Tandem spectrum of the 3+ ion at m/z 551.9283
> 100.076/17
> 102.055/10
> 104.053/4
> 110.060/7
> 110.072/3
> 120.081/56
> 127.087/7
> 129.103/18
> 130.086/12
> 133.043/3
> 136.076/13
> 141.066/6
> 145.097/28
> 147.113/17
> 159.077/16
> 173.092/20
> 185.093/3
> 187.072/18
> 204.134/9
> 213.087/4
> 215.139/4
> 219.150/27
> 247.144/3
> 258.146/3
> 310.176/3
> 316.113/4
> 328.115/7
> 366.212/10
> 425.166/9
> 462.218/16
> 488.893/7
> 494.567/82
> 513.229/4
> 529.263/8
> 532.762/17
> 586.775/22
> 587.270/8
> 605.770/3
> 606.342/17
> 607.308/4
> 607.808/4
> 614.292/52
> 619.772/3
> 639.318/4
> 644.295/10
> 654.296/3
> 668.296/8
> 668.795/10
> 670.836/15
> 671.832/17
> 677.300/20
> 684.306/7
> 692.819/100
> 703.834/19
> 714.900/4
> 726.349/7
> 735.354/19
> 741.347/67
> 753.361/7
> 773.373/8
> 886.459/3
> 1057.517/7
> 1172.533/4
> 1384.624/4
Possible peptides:
* ATPPDDGNLC[+57.0215]RFYK, 0.99
Precursor error: +0.8 ppm; Share of listed intensity explained: 57%; Backbone bonds with an ion: 9 of 13; Neutral mass: 1652.763 Da
Fragment annotation:
692.819,y(11)++
494.567,y(12)+++
741.347,y(12)++
120.081,imm. F
145.097,a(2)
586.775,y(9)++
173.092,b(2)
129.103,y(1)-H2O
147.113,y(1)
462.218,y(11)+++
136.076,imm. Y
130.086,y(1)-NH3
644.295,y(10)++
425.166,int(PPDD)
773.373,y(5)
529.263,y(8)++
1057.517,y(8)
684.306,y(11)-NH3++
328.115,int(PDD)
213.087,int(PD)
1384.624,y(11)
1172.533,y(9)
185.093,int(PD-CO)
310.176,y(2)
133.043,imm. C(cam)
886.459,y(6)

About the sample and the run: This one is from Homo sapiens. Conditions of this sample: method: Q Exactive, LC-MS/MS. Fragmentation = HCD.